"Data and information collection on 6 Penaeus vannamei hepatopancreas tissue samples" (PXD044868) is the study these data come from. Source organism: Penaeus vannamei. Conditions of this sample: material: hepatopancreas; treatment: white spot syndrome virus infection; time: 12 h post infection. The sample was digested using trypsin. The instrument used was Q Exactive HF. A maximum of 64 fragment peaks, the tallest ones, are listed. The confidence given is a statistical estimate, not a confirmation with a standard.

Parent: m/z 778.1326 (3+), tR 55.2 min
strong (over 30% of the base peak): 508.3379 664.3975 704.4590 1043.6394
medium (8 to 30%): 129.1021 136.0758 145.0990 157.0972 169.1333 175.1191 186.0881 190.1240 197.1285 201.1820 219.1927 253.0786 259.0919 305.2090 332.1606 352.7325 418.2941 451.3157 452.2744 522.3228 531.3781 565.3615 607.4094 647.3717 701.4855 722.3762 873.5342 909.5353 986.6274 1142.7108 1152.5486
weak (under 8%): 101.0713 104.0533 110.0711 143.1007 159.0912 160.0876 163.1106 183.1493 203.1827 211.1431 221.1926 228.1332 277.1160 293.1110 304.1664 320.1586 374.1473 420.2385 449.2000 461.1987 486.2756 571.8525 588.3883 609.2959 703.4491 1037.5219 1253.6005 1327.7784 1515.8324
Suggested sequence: [iTRAQ8plex]-ILGLGDLGVQGMGIPVGK[iTRAQ8plex]
Probability: 99%
Alternatives: none found
Matched intensity: 54%; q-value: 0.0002; From protein: Malic enzyme (C7M84_009761, A0A423T5V2); Position in protein: 211-228; Neutral mass: 2331.376 Da; Order not fixed by the main ion series: G3-L4, G5-D6, Q10-G11, M12-G13
Assigned peaks: {"y1": 451.3157, "y2": 508.3379, "y3": 607.4094, "y4": 704.4590, "y4²⁺": 352.7325, "b1": 418.2941, "b2": 531.3781, "b4": 701.4855, "b6": 873.5342, "b7": 986.6274, "b8": 1043.6394, "b9": 1142.7108, "b11": 1327.7784, "b13": 1515.8324, "GV-CO internal": 129.1021, "GV internal": 157.0972, "PV-CO internal": 169.1333, "IP-CO internal": 183.1493, "QG internal": 186.0881, "PV internal": 197.1285, "IP internal": 211.1431, "VQ internal": 228.1332, "QGMG internal": 374.1473, "immonium Q": 101.0713, "immonium M": 104.0533, "intact tag": 305.2090}